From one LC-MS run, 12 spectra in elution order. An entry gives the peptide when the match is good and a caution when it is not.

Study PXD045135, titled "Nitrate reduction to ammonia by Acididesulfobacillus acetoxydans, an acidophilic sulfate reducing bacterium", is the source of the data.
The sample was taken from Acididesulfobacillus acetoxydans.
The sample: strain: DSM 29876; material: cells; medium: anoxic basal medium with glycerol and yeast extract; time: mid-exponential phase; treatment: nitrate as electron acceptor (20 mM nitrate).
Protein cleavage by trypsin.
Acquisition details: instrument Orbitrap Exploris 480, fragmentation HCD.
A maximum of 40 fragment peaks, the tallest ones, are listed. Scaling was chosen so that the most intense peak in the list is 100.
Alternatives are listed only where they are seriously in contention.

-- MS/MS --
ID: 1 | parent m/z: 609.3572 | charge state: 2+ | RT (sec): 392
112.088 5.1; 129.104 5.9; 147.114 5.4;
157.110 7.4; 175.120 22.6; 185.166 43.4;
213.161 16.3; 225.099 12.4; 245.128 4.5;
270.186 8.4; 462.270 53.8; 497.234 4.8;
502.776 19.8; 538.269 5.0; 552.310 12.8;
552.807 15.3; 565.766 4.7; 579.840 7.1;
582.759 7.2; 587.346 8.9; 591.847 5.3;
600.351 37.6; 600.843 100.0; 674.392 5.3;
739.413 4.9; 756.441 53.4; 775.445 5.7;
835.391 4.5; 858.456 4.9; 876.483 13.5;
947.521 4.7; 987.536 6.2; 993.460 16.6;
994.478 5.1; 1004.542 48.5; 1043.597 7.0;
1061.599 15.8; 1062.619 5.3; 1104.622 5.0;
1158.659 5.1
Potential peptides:
  IVGATTDKNGLK picked at isotope +1	80%
Ions assigned: 129.104 y1-H2O | 147.114 y1 | 185.166 a2 | 213.161 b2 | 270.186 b3 | 502.776 y10(2+) | 552.310 y11(2+) | 552.807 y11(2+)+i | 674.392 y6 | 775.445 y7 | 876.483 y8 | 947.521 y9 | 1004.542 y10

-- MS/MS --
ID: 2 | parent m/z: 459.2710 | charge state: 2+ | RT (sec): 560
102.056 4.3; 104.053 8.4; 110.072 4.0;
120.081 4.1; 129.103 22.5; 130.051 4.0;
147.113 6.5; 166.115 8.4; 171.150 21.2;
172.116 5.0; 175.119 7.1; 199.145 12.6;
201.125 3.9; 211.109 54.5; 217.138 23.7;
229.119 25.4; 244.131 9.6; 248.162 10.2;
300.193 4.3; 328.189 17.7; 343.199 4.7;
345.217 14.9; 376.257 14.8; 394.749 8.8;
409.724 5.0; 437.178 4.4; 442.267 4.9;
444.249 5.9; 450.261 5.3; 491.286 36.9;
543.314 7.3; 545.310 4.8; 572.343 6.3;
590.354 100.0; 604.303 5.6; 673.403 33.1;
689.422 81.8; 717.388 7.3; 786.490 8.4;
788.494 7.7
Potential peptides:
  (+42.01)-SVVVDKTK	99%
Residues whose order the peaks leave open: none
Ions assigned: 102.056 a1 | 129.103 y1-H2O | 130.051 b1 | 147.113 y1 | 171.150 VV-CO internal | 199.145 VV internal | 201.125 a2 | 211.109 b2-H2O | 229.119 b2 | 244.131 DK internal | 248.162 y2 | 300.193 a3 | 328.189 b3 | 343.199 VDK internal | 345.217 y6(2+) | 376.257 y3 | 394.749 y7(2+) | 442.267 VVDK internal | 444.249 VDKT internal | 491.286 y4 | 572.343 y5-H2O | 590.354 y5 | 689.422 y6 | 788.494 y7

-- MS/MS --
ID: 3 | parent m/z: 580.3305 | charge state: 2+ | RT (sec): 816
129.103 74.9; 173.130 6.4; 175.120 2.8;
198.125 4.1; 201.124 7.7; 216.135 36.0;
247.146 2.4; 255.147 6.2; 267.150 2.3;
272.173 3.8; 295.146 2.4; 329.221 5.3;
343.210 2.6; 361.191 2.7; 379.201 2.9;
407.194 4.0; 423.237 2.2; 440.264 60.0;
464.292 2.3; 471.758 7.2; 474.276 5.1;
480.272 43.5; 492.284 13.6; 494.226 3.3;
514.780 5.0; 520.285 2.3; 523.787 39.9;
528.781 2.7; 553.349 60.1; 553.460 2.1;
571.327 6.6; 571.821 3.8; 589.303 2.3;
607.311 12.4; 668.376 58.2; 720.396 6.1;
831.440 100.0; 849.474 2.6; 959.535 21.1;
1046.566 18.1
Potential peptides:
  ISKYDLPAPR	99%
Residues whose order the peaks leave open: none
Ions assigned: 173.130 a2 | 175.120 y1 | 198.125 SK-H2O internal | 201.124 b2 | 216.135 SK internal | 255.147 y2-NH3 | 272.173 y2 | 329.221 b3 | 343.210 y3 | 361.191 SKY-H2O internal | 379.201 SKY internal | 407.194 KYD internal | 423.237 y4-NH3 | 440.264 y4 | 464.292 a4 | 471.758 y8-NH3(2+) | 474.276 b4-H2O | 480.272 y8(2+) | 492.284 b4 | 494.226 SKYD internal | 514.780 y9-H2O(2+) | 523.787 y9(2+) | 553.349 y5 | 571.327 parent-H2O(2+) | 571.821 parent-NH3(2+) | 589.303 b5-H2O | 607.311 b5 | 668.376 y6 | 720.396 b6 | 831.440 y7 | 959.535 y8 | 1046.566 y9

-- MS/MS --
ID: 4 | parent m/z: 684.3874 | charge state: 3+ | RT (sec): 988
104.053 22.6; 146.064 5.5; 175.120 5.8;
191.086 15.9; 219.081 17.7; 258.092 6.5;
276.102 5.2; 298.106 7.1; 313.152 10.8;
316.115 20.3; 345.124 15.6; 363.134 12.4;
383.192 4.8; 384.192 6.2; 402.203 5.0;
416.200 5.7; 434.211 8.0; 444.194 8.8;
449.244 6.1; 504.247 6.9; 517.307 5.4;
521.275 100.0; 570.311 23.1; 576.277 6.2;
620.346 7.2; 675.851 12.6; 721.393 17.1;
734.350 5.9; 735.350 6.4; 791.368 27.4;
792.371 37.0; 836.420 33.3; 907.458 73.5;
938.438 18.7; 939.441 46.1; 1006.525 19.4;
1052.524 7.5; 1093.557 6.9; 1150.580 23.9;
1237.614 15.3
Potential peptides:
  VGEVVAVHVIPRPHADVEK	60%
  PHITLASGGIRGFDAQRVR	10%
The evidence is split between these peptides.
Ions assigned for the first candidate: -
Probable co-eluting peptide: MSGSVADTVPNYK (2+, m/z 684.83): 219.081 b2 | 276.102 b3 | 363.134 b4 | 521.275 y4 | 721.393 y6 | 836.420 y7 | 907.458 y8 | 1006.525 y9 | 1093.557 y10 | 1150.580 y11 | 1237.614 y12

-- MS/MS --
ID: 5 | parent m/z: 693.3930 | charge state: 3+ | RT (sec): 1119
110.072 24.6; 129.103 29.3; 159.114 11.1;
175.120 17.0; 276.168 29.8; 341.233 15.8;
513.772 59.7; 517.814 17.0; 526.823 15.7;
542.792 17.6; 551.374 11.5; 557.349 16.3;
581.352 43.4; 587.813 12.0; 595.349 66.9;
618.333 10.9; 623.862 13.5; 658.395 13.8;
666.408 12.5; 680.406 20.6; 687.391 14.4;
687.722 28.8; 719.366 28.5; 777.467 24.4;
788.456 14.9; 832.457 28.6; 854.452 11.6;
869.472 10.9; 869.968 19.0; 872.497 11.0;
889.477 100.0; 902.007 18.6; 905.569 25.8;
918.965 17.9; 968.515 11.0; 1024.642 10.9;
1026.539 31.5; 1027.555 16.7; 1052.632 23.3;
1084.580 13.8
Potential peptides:
  ALRPLPEKFHGLTNVETR	99%
Residues whose order the peaks leave open: A1-R3, P4-L5, P6-E7, N14-E16
Ions assigned: 110.072 imm H | 175.120 y1 | 276.168 y2 | 341.233 b3 | 513.772 y9(2+) | 517.814 b9-H2O(2+) | 526.823 b9(2+) | 551.374 b5 | 595.349 b10(2+) | 618.333 y5 | 623.862 b11(2+) | 680.406 b12(2+) | 687.391 parent-H2O(3+) | 687.722 parent-NH3(3+) | 719.366 y6 | 777.467 b7 | 832.457 y7 | 869.472 y15(2+) | 869.968 y15(2+)+i | 889.477 y8 | 902.007 b16(2+) | 905.569 b8 | 1024.642 a9 | 1026.539 y9 | 1052.632 b9

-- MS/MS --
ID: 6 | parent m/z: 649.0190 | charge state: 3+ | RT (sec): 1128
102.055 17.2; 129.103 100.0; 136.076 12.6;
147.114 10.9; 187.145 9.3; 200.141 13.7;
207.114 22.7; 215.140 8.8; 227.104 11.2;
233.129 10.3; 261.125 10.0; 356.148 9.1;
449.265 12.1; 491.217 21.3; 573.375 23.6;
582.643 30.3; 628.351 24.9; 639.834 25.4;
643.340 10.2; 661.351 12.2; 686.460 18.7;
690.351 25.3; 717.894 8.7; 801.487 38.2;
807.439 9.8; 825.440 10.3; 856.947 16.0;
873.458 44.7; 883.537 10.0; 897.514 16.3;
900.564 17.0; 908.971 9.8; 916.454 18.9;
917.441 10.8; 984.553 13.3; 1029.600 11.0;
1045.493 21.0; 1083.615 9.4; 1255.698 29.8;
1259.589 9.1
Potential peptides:
  KAPYTEPEEVDIANKIK	99%
Residues whose order the peaks leave open: P3-E6, P7-E8, A13-I16
Ions assigned: 102.055 imm E | 129.103 y1-H2O | 136.076 imm Y | 147.114 y1 | 200.141 b2 | 227.104 EP internal | 233.129 PY-CO internal | 261.125 PY internal | 356.148 EPE internal | 491.217 PYTE internal | 573.375 y5 | 582.643 y15(3+) | 628.351 y11(2+) | 643.340 parent-NH3(3+) | 686.460 y6 | 690.351 b6 | 801.487 y7 | 873.458 y15(2+) | 883.537 y8-NH3 | 900.564 y8 | 908.971 y16(2+) | 916.454 b8 | 1029.600 y9 | 1045.493 b9 | 1255.698 y11 | 1259.589 b11

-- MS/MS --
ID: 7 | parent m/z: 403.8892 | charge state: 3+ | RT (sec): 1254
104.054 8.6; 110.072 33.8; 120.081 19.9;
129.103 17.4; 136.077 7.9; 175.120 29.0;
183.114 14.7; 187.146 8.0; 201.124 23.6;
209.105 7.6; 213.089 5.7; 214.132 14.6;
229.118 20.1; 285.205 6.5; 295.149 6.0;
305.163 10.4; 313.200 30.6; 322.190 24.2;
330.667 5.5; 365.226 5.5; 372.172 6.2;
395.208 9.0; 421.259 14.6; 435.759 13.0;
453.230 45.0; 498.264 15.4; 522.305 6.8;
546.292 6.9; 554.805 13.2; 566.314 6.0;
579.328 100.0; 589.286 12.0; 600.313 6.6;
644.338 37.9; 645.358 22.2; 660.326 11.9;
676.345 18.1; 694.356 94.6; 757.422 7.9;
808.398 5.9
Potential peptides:
  TLRDTGLMFR	99%
Residues whose order the peaks leave open: R3-G6
Ions assigned: 104.054 imm M | 120.081 imm F | 175.120 y1 | 187.146 a2 | 305.163 y2-NH3 | 322.190 y2 | 453.230 y3 | 498.264 y8(2+) | 546.292 y9-NH3(2+) | 554.805 y9(2+) | 566.314 y4 | 644.338 b6 | 757.422 b7
Probable co-eluting peptide: GRVPVYAHPDLFAGHYGR (5+, m/z 403.21): 214.132 b2 | 313.200 b3 | 395.208 y3 | 589.286 y5 | 660.326 y6

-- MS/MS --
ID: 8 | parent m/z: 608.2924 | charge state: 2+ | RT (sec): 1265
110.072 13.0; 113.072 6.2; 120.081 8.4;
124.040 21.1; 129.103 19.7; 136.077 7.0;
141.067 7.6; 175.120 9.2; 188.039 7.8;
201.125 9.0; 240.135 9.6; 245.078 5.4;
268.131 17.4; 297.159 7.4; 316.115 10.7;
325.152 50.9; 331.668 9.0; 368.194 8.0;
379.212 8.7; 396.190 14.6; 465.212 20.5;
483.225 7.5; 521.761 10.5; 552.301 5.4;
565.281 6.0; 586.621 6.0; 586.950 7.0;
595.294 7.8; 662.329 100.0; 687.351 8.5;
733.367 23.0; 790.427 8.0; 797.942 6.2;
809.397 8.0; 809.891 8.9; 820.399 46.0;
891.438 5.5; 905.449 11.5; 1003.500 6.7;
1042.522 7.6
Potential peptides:
  (-17.03)-QGVGASAPGEFGR	99%
Residues whose order the peaks leave open: Q1-V3, G9-E10, F11-G12
Ions assigned: 120.081 imm F | 141.067 a2 | 175.120 y1 | 240.135 a3 | 268.131 b3 | 297.159 a4 | 325.152 b4 | 331.668 y6(2+) | 368.194 a5 | 379.212 y3 | 396.190 b5 | 465.212 b6-H2O | 483.225 b6 | 565.281 y5 | 662.329 y6 | 733.367 y7 | 820.399 y8 | 891.438 y9

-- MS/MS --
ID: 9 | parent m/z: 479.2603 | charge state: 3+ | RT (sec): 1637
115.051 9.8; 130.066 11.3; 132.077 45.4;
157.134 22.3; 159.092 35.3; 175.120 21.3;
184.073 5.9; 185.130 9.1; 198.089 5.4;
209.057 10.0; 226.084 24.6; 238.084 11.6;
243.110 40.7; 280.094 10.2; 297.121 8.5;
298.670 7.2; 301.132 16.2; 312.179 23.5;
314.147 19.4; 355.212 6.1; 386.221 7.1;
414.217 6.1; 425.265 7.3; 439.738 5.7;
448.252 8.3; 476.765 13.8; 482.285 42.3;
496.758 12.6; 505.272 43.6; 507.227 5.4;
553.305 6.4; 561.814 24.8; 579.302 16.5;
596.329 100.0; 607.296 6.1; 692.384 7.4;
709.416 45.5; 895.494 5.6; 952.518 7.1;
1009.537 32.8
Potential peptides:
  NQALGGWLNGLHR	99%
Residues whose order the peaks leave open: N1-Q2
Ions assigned: 115.051 GG internal | 157.134 AL-CO internal | 159.092 imm W | 175.120 y1 | 185.130 AL internal | 226.084 b2-NH3 | 243.110 b2 | 297.121 b3-NH3 | 298.670 y5(2+) | 301.132 GGW internal | 312.179 y2 | 314.147 b3 | 355.212 y6(2+) | 414.217 WLN internal | 425.265 y3 | 439.738 y7-NH3(2+) | 448.252 y7(2+) | 476.765 y8(2+) | 482.285 y4 | 496.758 y9-NH3(2+) | 505.272 y9(2+) | 553.305 y10-NH3(2+) | 561.814 y10(2+) | 579.302 y5-NH3 | 596.329 y5 | 692.384 y6-NH3 | 709.416 y6 | 895.494 y7 | 952.518 y8 | 1009.537 y9

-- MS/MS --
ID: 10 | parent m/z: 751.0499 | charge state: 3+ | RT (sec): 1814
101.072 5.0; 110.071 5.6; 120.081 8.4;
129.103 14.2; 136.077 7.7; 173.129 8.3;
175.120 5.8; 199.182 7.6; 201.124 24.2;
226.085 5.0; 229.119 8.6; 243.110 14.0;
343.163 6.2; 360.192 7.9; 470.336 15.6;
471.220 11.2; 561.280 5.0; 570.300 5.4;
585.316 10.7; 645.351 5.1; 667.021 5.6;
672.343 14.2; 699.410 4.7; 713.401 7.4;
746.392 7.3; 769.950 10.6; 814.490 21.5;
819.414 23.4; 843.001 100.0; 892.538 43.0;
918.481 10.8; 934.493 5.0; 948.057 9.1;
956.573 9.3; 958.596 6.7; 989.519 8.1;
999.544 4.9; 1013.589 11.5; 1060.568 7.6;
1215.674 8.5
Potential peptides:
  FNGVSYPVQAGAAAVFSPQGQR	90%
Residues whose order the peaks leave open: F1-A12, P18-Q21
Ions assigned: 101.072 imm Q | 120.081 imm F | 136.077 imm Y | 175.120 y1 | 585.316 y5 | 672.343 y6 | 819.414 y7 | 918.481 y8 | 989.519 y9 | 1060.568 y10

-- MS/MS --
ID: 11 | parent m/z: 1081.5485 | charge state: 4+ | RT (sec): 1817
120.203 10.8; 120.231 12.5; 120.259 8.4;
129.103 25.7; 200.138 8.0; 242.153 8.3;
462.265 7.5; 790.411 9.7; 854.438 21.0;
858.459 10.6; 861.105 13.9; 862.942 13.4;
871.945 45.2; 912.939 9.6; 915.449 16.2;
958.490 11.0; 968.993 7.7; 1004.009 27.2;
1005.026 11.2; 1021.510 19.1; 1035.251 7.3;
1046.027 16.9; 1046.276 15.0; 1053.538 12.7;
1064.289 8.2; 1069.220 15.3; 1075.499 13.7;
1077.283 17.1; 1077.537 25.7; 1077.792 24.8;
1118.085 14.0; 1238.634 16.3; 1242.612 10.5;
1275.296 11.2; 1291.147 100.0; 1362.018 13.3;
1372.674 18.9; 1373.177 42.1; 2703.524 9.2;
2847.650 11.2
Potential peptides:
  AAVNEQTYKDFLAKYPSYQVALDQLHNTPENRVTEGGR	60%
Ions assigned: 200.138 AK internal | 242.153 b3 | 790.411 b14(2+) | 854.438 y15(2+) | 861.105 y23(3+) | 862.942 b15-H2O(2+) | 871.945 b15(2+) | 915.449 b24(3+) | 1004.009 y18(2+) | 1046.027 y36(4+) | 1046.276 y36(4+)+i | 1053.538 y19(2+) | 1077.283 parent-NH3(4+) | 1077.537 parent-NH3(4+)+i | 1077.792 parent-NH3(4+)+2i | 1242.612 y22(2+) | 1291.147 y23(2+) | 1372.674 b24(2+) | 1373.177 b24(2+)+i

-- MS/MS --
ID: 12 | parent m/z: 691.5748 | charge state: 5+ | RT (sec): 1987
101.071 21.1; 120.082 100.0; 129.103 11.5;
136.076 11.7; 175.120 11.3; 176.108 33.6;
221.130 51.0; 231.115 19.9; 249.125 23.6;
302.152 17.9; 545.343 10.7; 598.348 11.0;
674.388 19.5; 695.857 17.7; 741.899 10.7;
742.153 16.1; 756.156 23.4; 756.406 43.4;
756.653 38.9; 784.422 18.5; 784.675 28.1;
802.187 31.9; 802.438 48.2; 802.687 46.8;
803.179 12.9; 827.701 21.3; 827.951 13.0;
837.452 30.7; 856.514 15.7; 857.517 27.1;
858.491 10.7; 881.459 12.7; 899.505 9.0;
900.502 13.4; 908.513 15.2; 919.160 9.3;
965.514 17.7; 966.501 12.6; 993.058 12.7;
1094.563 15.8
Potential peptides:
  FTALGPLLEKNPLGAHGISFPAQEQYEELKR	90%
Residues whose order the peaks leave open: F1-T2, A3-A15, H16-F20, P21-Q23, E28-K30
Ions assigned: 101.071 imm Q | 120.082 imm F | 136.076 imm Y | 175.120 y1 | 221.130 a2 | 231.115 b2-H2O | 249.125 b2 | 302.152 b3-H2O | 545.343 y4 | 674.388 y5 | 695.857 y11(2+) | 837.452 y6 | 965.514 y7 | 966.501 y16(2+) | 1094.563 y8